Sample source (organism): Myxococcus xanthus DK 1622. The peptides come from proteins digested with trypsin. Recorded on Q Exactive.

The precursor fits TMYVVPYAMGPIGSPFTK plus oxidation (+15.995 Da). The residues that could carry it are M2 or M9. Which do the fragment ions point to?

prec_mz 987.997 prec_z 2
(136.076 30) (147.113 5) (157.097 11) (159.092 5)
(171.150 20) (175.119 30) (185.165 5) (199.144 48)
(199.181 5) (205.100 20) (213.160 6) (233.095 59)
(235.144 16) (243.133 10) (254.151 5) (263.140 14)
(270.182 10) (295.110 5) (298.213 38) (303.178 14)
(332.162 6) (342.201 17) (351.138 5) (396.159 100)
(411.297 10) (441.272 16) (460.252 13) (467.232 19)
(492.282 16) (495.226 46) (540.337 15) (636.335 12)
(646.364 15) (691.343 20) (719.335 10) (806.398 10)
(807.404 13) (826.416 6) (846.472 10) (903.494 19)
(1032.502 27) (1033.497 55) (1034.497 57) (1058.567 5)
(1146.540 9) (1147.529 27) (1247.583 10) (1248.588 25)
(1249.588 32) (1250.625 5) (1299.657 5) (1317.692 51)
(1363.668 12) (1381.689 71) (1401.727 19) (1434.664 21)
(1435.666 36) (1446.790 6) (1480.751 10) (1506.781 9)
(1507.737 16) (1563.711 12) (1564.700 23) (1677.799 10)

Localized to M9: TMYVVPYAM[Oxidation]GPIGSPFTK. Fits M9, not M2: b2+ at 233.095, b3+ at 396.159 and y13+ at 1381.689.

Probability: 0.90
Labelled peaks:
- 396.159: b3+
- 1381.689: y13+
- 233.095: b2+
- 1034.497: y10-NH3+ isotope
- 1033.497: y10-NH3+
- 1317.692: y13-CH4SO+
- 495.226: b4+
- 136.076: imm(Y)
- 205.100: a2+
- 691.343: b6+
- 467.232: a4+
- 903.494: y9+
- 492.282: y4+
- 1363.668: y13-H2O+
- 636.335: y6+
- 846.472: y8+
- 1480.751: y14+
- 332.162: internal PYA
- 147.113: y1+